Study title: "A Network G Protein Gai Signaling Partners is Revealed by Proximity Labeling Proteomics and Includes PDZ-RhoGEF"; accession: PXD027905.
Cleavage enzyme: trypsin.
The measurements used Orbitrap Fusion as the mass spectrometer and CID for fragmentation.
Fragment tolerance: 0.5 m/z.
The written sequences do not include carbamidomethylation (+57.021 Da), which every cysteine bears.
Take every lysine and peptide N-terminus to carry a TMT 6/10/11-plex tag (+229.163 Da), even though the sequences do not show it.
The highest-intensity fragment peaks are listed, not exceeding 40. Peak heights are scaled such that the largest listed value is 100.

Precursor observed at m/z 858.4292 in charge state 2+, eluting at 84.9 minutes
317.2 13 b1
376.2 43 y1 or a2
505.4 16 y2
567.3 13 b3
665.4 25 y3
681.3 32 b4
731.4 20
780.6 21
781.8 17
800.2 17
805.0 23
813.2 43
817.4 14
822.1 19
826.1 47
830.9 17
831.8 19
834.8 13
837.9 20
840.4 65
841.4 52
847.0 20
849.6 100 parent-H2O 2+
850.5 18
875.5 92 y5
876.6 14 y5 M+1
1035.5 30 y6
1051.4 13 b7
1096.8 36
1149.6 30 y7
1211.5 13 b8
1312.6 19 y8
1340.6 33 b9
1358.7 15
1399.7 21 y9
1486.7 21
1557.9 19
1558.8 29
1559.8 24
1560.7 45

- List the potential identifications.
  SSYNCPLCEK
Reliability: very high